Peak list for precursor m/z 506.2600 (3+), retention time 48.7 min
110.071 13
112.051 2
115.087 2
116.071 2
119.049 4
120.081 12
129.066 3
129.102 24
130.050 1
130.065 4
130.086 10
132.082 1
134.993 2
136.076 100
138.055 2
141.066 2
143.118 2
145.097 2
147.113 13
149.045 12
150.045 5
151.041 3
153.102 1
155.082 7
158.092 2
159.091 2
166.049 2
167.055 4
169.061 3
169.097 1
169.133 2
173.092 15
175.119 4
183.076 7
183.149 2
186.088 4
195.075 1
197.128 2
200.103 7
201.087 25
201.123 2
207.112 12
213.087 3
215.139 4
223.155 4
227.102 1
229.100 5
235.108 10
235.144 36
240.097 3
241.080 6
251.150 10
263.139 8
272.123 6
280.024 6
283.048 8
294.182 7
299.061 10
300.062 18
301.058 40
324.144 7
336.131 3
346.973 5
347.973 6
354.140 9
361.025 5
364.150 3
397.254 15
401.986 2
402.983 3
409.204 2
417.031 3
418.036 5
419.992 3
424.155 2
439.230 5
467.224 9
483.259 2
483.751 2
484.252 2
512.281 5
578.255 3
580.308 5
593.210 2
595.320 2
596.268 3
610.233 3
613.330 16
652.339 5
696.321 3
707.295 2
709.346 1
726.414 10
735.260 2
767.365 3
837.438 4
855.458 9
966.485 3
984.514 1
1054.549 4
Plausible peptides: {"VYAEAQEITDHLK": 0.99}
PTMs: none
Chemical formula: C67H105N17O23
Precursor mass error: +0.8 ppm
Intensity explained: 45%
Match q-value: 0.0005
Source protein: Cell division protein SepF (sepF, A0A0B6ADA9)
Protein positions: 71-83
Organism: Priestia megaterium
Stretches of unproven order: A3-E4, A5-Q6, H11-L12
Peak identities: 147.113 y1, 397.254 y3, 512.281 y4, 613.330 y5, 726.414 y6, 855.458 y7, 1054.549 y9, 709.346 y12²⁺, 263.139 b2, 129.102 y1-H2O, 130.086 y1-NH3, 595.320 y5-H2O, 837.438 y7-H2O, 966.485 y8-NH3, 483.259 y8-H2O²⁺, 483.751 y8-NH3²⁺, 235.144 a2, 272.123 int. AEA, 336.131 int. TDH-H2O, 354.140 int. TDH, 364.150 int. YAE, 467.224 int. ITDH, 110.071 imm H, 136.076 imm Y, 484.252 y8-NH3²⁺ iso1

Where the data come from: In terms of species, the sample is from Priestia megaterium NBRC 15308 = ATCC 14581. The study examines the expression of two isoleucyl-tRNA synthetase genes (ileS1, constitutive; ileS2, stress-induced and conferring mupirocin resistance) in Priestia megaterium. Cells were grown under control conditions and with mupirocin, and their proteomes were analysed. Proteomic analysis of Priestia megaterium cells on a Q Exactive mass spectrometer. Protease for the digest: trypsin. MS used: Q Exactive.